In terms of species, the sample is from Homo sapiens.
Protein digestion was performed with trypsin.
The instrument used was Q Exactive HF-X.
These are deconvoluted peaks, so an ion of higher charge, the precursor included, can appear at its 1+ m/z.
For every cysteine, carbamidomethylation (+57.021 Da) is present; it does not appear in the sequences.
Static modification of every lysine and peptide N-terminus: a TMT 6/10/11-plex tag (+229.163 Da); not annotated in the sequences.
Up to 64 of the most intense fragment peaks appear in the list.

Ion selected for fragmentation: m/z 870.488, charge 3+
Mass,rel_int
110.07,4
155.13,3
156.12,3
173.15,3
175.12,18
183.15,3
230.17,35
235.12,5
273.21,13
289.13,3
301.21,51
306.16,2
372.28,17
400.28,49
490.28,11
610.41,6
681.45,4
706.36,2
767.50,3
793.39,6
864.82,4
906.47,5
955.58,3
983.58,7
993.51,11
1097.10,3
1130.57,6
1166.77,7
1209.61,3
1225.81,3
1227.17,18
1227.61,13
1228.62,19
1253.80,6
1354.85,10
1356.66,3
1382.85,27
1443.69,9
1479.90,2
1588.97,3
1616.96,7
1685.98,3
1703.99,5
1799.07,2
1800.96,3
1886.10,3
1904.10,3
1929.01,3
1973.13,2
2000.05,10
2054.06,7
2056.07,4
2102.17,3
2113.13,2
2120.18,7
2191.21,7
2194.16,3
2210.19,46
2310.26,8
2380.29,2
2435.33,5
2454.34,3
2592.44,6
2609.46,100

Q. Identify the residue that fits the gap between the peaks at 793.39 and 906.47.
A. The gap amounts to 113.08; the matching residue is leucine or isoleucine (L/I) at residue mass 113.08.

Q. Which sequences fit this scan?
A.
#1 AVPIAQKSEPHSLSSEALMR | 99%

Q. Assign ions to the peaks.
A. 110.07 Imm-H | 175.12 y1 | 230.17 cleaved tag | 235.12 internal-PH | 273.21 a1 | 289.13 y2-NH3 | 301.21 b1 | 306.16 y2 | 372.28 a2 | 400.28 b2 | 490.28 y4 | 610.41 b4 | 681.45 b5 | 706.36 y6 | 767.50 internal-PIAQK | 793.39 y7 | 864.82 p-NH3+++ | 906.47 y8 | 993.51 y9 | 1130.57 y10 | 1166.77 b7 | 1209.61 y11-H2O | 1225.81 a8 | 1253.80 b8 | 1354.85 a9 | 1356.66 y12 | 1382.85 b9 | 1443.69 y13 | 1479.90 b10 | 1588.97 a11 | 1616.96 b11 | 1685.98 b12-H2O | 1703.99 b12 | 1799.07 b13-H2O | 1800.96 y14 | 1886.10 b14-H2O | 1904.10 b14 | 1929.01 y15 | 1973.13 b15-H2O | 2000.05 y16 | 2102.17 b16-H2O | 2113.13 y17 | 2120.18 b16 | 2191.21 b17 | 2210.19 y18 | 2435.33 b19 | 2609.46 p

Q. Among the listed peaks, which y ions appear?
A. y1, y2, y4, y6, y7, y8, y9, y10, y12, y13, y14, y15, y16, y17 and y18.

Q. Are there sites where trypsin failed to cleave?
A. Yes, 1: after K7.